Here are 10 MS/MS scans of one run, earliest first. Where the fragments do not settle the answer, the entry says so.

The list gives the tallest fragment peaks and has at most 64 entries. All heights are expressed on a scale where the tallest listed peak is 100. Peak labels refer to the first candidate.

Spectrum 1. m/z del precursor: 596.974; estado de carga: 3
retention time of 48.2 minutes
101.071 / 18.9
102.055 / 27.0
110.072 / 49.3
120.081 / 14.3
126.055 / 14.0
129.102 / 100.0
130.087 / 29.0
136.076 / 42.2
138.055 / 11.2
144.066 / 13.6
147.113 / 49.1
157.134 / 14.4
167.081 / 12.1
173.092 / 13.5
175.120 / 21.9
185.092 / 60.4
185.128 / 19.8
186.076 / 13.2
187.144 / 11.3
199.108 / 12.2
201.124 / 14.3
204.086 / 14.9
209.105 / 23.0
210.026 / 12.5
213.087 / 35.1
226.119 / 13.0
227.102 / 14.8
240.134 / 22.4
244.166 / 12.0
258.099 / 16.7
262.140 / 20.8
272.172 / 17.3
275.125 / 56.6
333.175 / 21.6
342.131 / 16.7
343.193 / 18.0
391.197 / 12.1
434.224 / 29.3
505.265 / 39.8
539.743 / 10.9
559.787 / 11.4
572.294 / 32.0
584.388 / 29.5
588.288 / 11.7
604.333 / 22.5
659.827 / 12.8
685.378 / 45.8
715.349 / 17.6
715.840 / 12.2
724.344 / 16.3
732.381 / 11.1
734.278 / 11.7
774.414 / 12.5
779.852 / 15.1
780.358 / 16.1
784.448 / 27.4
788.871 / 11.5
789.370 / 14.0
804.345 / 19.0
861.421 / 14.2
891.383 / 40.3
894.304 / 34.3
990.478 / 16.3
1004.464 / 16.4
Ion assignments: 147.113: y1 +K | 804.345: y7 | 891.383: y8 +S | 1004.464: y9 +L | 505.265: y14+++ | 275.125: b2 +HH | 572.294: b5 +PSI | 685.378: b6 +I | 343.193: b6++ | 784.448: b7 +V | 129.102: y1-H2O | 130.087: y1-NH3 | 102.055: immonium E | 110.072: immonium H
Shortlist:
  HHPSIIVLSGNNENEK with an M+1 precursor | highly likely
Mods: none; Chemical formula: C76H122N24O26; Matched intensity: 38%; Residues whose order the peaks leave open: P3-I5, G10-E15

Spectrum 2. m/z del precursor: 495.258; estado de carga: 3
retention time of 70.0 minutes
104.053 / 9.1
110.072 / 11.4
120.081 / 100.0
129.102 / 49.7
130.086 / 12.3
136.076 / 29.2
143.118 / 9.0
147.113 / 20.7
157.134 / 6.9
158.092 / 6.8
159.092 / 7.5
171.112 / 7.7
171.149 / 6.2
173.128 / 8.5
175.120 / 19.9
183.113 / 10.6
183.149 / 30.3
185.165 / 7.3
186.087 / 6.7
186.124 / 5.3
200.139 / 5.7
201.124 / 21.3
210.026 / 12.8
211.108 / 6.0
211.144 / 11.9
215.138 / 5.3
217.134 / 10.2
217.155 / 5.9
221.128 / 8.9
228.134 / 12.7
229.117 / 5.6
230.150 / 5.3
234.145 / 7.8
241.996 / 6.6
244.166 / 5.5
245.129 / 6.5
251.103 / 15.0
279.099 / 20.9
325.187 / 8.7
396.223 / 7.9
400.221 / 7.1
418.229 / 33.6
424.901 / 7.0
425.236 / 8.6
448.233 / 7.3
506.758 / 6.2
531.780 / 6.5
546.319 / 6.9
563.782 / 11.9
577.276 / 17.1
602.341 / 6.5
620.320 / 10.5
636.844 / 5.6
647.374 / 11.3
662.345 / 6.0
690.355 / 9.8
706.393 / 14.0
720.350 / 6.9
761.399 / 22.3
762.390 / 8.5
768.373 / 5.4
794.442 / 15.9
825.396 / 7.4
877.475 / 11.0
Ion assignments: 147.113: y1 +K | 234.145: y2 +S | 418.229: y4 +PS | 647.374: y6 +SK(me) | 794.442: y7 +F | 506.758: y9++ +AM(ox) | 563.782: y10++ +N | 620.320: y11++ +L | 245.129: b2 +FP | 129.102: y1-H2O | 130.086: y1-NH3 | 400.221: y4-H2O | 877.475: y8-CH4SO | 531.780: y10-CH4SO++ | 217.134: a2 | 325.187: int PLN | 396.223: int PLNA | 104.053: immonium M | 120.081: immonium F
Shortlist:
  FPLNAM(ox)FSK(me)PSSK | more likely than not

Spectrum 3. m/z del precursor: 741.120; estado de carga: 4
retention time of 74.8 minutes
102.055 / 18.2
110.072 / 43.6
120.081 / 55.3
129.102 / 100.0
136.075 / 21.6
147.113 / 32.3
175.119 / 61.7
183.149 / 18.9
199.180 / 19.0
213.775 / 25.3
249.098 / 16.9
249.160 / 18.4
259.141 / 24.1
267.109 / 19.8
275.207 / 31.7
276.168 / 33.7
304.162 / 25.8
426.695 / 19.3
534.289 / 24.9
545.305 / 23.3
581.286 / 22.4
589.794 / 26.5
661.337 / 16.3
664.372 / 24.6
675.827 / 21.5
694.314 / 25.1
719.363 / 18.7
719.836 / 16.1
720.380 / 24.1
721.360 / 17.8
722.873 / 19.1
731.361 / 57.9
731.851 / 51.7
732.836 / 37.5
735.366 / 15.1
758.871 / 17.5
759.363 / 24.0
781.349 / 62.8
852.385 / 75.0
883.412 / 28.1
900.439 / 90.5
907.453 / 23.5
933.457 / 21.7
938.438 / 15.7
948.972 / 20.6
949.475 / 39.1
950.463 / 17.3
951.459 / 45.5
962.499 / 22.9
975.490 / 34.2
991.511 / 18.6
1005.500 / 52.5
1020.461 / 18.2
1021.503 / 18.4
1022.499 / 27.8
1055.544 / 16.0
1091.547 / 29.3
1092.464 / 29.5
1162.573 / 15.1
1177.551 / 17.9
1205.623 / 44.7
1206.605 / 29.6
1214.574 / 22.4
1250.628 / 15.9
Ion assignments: 147.113: y1 +K | 275.207: y2 +K | 534.289: y5 +GSD | 694.314: y6 +C(cam) | 781.349: y7 +S | 852.385: y8 +A | 426.695: y8++ | 951.459: y9 +V | 758.871: y14++ | 950.463: y17++ +VFH | 1214.574: y22++ | 722.873: b14++ | 900.439: b17++ +PEE | 948.972: b18++ +P | 1005.500: b19++ +I | 129.102: y1-H2O | 933.457: y9-H2O | 1162.573: y21-NH3++ | 183.149: a2 | 102.055: immonium E | 110.072: immonium H | 120.081: immonium F | 949.475: b18++ iso1
Shortlist:
  LPGHAGSVNEVVFHPEEPIVASC(cam)GSDKK with an M+1 precursor | highly likely
Mods: carbamidomethylation on C23; Chemical formula: C129H202N36O42S; Matched intensity: 45%; Residues whose order the peaks leave open: L1-G6, S7-V11, V12-H14, P15-E17, G24-D26

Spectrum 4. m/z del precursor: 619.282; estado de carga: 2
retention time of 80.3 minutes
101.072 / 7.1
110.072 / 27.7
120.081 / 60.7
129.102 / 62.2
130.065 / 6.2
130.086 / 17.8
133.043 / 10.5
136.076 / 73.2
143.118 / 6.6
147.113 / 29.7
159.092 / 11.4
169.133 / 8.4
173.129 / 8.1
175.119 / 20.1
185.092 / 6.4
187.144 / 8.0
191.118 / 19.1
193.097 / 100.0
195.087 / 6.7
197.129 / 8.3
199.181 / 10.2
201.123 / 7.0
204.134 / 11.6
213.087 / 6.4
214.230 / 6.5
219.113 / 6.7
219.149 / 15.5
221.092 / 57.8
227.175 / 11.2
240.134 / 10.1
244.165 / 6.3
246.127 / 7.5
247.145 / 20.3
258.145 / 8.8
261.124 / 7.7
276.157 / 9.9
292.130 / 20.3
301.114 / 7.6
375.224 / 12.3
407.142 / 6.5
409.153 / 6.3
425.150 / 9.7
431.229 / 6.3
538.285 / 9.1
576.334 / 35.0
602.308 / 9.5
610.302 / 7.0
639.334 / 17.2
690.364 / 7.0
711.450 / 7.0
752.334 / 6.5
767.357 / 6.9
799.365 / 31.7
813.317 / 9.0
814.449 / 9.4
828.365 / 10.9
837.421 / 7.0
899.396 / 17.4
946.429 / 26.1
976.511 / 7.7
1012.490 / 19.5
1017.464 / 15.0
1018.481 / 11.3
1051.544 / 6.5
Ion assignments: -
Shortlist: none found

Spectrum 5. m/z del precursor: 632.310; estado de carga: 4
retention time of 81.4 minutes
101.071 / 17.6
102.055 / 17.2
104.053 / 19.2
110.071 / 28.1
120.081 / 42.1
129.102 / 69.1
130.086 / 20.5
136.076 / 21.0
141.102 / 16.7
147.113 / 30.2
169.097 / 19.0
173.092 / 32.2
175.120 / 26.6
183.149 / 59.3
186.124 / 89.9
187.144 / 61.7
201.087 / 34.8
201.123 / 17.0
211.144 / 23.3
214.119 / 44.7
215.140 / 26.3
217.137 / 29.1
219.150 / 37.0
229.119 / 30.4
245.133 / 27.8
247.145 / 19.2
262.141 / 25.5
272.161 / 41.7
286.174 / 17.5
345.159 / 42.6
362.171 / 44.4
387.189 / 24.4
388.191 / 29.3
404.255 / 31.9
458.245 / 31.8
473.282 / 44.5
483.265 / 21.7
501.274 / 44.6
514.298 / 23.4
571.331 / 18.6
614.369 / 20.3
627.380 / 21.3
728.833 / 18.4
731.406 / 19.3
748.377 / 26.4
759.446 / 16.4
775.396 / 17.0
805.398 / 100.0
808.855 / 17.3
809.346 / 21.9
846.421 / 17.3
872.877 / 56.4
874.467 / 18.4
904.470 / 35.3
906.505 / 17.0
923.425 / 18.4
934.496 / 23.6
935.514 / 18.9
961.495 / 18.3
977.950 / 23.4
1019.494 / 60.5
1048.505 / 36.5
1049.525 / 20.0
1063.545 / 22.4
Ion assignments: 147.113: y1 +K | 262.141: y2 +D | 874.467: y7 | 961.495: y8 +S | 728.833: y13++ | 808.855: y14++ +C(cam) | 872.877: y16++ +GA | 977.950: y18++ +PI | 214.119: b2 +NV | 345.159: b3 +M | 458.245: b4 +L | 571.331: b5 +L | 129.102: y1-H2O | 130.086: y1-NH3 | 186.124: a2 | 101.071: immonium Q | 102.055: immonium E | 104.053: immonium M | 110.071: immonium H
Shortlist:
  NVMLLPIGAC(cam)DDGAHSQNEKIDK with an M+1 precursor | almost certain
Mods: carbamidomethylation on C10; Chemical formula: C105H173N31O37S2; Matched intensity: 31%; Residues whose order the peaks leave open: N1-V2, P6-I7, G8-A9, D11-H15, Q17-I21

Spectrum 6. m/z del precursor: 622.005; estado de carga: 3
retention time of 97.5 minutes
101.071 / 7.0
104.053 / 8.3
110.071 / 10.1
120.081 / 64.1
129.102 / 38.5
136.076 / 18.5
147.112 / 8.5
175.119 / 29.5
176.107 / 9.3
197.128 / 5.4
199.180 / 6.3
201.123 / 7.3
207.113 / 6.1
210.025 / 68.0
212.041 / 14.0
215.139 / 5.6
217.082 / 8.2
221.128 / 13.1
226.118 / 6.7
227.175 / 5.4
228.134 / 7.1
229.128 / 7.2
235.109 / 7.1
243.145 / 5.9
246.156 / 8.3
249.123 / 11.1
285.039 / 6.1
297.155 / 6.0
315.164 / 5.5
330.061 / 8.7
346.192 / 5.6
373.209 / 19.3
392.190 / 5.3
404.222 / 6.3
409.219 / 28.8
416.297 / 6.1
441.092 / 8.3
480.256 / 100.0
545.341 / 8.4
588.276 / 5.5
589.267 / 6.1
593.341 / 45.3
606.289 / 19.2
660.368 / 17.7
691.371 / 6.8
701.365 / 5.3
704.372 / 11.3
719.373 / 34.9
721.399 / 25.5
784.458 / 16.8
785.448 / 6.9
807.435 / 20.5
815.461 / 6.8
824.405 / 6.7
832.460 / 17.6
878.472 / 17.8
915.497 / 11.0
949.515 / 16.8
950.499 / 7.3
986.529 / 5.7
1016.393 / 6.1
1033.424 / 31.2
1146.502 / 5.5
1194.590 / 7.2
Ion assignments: -
Shortlist: no peptide assigned

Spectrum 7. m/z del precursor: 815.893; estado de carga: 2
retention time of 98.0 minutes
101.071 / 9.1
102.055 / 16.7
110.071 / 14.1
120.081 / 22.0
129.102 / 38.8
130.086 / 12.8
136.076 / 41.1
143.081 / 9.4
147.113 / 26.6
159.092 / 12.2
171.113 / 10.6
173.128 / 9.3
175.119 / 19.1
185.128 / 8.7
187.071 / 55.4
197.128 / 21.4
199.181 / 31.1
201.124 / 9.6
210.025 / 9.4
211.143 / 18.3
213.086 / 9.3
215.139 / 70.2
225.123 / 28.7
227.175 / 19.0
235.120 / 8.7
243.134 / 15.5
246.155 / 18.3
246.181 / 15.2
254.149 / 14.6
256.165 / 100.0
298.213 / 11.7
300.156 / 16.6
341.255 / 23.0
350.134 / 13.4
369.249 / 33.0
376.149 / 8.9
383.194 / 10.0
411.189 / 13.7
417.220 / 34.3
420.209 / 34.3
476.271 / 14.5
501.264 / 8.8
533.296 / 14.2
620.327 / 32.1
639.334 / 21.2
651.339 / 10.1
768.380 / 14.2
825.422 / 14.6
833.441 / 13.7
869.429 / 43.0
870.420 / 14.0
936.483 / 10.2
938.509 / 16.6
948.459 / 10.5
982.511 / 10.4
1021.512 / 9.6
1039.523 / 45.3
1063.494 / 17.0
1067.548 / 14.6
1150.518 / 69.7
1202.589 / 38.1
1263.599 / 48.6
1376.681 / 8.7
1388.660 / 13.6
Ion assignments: 147.113: y1 +K | 246.181: y2 +V | 476.271: y4 +TE | 639.334: y5 +Y | 768.380: y6 +Q(deam) | 869.429: y7 +T | 982.511: y8 +L | 1039.523: y9 +G | 1202.589: y10 +Y | 1388.660: y12 +GE | 243.134: b2 +EL | 300.156: b3 +G | 129.102: y1-H2O | 130.086: y1-NH3 | 1021.512: y9-H2O | 225.123: b2-H2O | 411.189: b4-H2O | 102.055: a1 | 215.139: a2 | 350.134: int GEY | 136.076: immonium Y
Shortlist:
  ELGEYGLTQ(deam)YTEVK | almost certain
Mods: deamidation on Q9; Chemical formula: C73H111N15O27; Matched intensity: 37%; Residues whose order the peaks leave open: E1-L2, T11-E12

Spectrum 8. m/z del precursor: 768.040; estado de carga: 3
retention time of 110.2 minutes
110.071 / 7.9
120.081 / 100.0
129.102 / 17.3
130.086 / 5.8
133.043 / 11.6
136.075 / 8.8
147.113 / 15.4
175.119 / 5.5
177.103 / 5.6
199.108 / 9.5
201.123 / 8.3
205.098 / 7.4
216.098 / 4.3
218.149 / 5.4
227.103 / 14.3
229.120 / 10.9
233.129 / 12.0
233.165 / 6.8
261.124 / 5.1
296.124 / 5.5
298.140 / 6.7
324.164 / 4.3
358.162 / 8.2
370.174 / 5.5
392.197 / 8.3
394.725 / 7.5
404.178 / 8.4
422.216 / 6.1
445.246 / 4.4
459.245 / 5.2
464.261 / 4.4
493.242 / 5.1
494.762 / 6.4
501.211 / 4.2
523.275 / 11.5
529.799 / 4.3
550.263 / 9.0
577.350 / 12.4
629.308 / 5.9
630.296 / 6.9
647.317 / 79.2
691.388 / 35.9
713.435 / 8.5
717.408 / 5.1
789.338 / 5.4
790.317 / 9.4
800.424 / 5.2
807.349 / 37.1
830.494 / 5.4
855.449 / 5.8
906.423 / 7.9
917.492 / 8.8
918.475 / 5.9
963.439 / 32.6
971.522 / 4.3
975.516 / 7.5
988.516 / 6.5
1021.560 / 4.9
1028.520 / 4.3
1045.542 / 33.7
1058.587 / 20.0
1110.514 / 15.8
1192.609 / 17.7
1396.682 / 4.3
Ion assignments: 147.113: y1 +K | 392.197: y3 +NM | 493.242: y4 +T | 550.263: y5 +G | 647.317: y6 +P | 324.164: y6++ | 807.349: y7 +C(cam) | 404.178: y7++ | 906.423: y8 +V | 963.439: y9 +G | 1110.514: y10 +F | 464.261: b5 | 577.350: b6 +I | 691.388: b7 +N | 394.725: b8++ +P | 917.492: b9 +E | 459.245: b9++ | 988.516: b10 +A | 494.762: b10++ | 1045.542: b11 +G | 523.275: b11++ | 1192.609: b12 +F | 130.086: y1-NH3 | 261.124: y2-NH3 | 629.308: y6-H2O | 630.296: y6-NH3 | 789.338: y7-H2O | 790.317: y7-NH3 | 1028.520: b11-NH3 | 129.102: a2 | 177.103: int GF-CO | 199.108: int PE-CO | 205.098: int GF | 216.098: int TN | 227.103: int PE | 298.140: int PEA | 370.174: int PGTN | 422.216: int HGIN | 501.211: int PGTNM | 110.071: immonium H | 120.081: immonium F | 133.043: immonium C(cam)
Shortlist:
  GVLHGINPEAGFFGVC(cam)PGTNMK | almost certain
Mods: carbamidomethylation on C16; Chemical formula: C102H156N28O29S2; Matched intensity: 80%; Residues whose order the peaks leave open: G1-G5, N20-M21

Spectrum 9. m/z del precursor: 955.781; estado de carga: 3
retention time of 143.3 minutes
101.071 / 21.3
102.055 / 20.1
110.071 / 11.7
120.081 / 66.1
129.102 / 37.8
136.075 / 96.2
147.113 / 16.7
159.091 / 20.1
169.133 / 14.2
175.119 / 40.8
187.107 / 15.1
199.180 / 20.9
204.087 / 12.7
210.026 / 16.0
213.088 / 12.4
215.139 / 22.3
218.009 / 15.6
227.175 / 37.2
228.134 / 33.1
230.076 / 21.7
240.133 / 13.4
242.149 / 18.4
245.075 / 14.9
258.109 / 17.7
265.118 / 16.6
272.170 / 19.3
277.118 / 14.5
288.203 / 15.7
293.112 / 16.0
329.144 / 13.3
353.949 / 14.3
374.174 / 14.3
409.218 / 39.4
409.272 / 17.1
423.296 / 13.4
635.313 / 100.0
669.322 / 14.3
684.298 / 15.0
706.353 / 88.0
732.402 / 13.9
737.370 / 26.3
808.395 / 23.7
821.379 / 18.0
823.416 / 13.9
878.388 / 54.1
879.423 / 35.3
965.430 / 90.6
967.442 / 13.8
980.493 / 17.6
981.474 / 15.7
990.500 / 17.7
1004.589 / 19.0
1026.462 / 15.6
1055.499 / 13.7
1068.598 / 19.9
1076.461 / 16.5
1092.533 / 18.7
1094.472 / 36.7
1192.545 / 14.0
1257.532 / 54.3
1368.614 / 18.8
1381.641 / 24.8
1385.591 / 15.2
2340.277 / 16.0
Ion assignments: -
Shortlist: unassigned

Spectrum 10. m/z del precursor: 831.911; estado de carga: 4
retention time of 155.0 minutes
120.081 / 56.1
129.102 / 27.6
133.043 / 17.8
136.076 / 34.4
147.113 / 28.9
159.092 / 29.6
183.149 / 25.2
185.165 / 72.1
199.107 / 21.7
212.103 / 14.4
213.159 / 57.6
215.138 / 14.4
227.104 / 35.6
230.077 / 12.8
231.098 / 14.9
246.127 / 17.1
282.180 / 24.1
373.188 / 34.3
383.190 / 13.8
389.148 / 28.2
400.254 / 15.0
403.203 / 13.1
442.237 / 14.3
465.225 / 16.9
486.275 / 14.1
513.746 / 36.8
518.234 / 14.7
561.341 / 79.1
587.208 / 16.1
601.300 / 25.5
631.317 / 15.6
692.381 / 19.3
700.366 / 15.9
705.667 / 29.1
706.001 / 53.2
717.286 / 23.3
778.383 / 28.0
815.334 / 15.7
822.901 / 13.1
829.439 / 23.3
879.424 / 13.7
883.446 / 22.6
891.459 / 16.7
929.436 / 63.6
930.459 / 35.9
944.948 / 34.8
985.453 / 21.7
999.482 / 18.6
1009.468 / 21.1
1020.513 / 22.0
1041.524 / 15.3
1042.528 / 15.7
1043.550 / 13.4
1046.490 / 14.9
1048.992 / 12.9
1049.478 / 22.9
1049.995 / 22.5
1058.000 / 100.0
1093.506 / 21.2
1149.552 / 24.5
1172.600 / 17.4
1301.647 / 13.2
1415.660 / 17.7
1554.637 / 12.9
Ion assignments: 147.113: y1 +K | 561.341: y5 | 692.381: y6 +M | 829.439: y7 +H | 879.424: y15++ | 213.159: b2 +VI | 373.188: b3 +C(cam) | 486.275: b4 +I | 601.300: b5 +D | 700.366: b6 +V | 929.436: b8 +ND | 129.102: y1-H2O | 1009.468: b9-NH3 | 185.165: a2 | 282.180: int PLA | 389.148: int C(cam)ID | 120.081: immonium F | 133.043: immonium C(cam)
Shortlist:
  VIC(cam)IDVNDPLAP(ox)ELNDIDDVEKHMPGFIK with an M+2 precursor | about even
  VIC(cam)IDVNDP(ox)LAPELNDIDDVEKHMPGFIK with an M+2 precursor | less likely
Positional isomers that this scan does not fully resolve.

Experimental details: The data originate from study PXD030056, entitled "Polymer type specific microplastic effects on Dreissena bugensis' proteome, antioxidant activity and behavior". Sample organism: Dreissena rostriformis bugensis. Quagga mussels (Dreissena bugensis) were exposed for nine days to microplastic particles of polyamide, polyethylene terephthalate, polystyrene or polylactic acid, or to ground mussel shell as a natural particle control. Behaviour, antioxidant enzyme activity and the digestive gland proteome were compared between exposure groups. Experimental condition: material: digestive gland. Proteins were cut into peptides with trypsin. The data come from Q Exactive HF-X.